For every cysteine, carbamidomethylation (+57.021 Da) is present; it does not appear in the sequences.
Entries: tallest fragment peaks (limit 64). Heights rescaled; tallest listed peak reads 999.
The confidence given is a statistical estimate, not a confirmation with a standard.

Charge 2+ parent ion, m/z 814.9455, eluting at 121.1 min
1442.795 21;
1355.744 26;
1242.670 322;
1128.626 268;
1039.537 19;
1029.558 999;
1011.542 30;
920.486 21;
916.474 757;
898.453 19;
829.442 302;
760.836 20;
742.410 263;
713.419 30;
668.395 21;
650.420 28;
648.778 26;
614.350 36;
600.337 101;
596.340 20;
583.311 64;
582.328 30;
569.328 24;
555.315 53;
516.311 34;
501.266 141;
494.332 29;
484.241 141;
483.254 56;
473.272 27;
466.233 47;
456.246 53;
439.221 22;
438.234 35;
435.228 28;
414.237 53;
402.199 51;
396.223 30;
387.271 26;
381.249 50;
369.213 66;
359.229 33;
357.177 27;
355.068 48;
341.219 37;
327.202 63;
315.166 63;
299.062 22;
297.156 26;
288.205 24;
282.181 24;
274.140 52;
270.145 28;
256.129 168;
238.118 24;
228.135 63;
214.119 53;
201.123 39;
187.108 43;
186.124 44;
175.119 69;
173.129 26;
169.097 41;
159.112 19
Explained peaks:
m/z 159.112: a2
m/z 169.097: b2-H2O
m/z 173.129: internal-SL-CO
m/z 175.119: y1
m/z 186.124: internal-NV-CO
m/z 187.108: b2
m/z 201.123: internal-SL
m/z 214.119: internal-NV
m/z 228.135: internal-LN
m/z 256.129: b3-H2O
m/z 274.140: b3
m/z 288.205: y2
m/z 297.156: internal-SLN-H2O
m/z 315.166: internal-SLN
m/z 327.202: internal-LNV
m/z 369.213: b4-H2O
m/z 387.271: y3
m/z 402.199: internal-SSLN
m/z 414.237: internal-SLNV
m/z 473.272: a5
m/z 483.254: b5-H2O
m/z 484.241: b5-NH3
m/z 501.266: b5
m/z 516.311: y4
m/z 582.328: b6-H2O
m/z 583.311: b6-NH3
m/z 600.337: b6
m/z 713.419: b7
m/z 742.410: y6
m/z 829.442: y7
m/z 916.474: y8
m/z 1011.542: y9-H2O
m/z 1029.558: y9
m/z 1128.626: y10
m/z 1242.670: y11
m/z 1355.744: y12
m/z 1442.795: y13
Sequence: VSSLNVLSSPEEVIR
Match confidence: near certain
PTMs: none
Matched intensity: 85%
Cleavages seen: 12 of 14
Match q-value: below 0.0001
Order not fixed by the main ion series: V1-S2, P10-E11

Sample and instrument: The origin of the sample is Aquifex aeolicus. Sample conditions: strain: VF5; material: cells; medium: SME mineral medium with thiosulfate under H2/CO2; time: late exponential phase; extract: total protein extract (5% SDS), S-Trap digestion. Cleaved with trypsin. How were the spectra acquired? On Q Exactive, using HCD.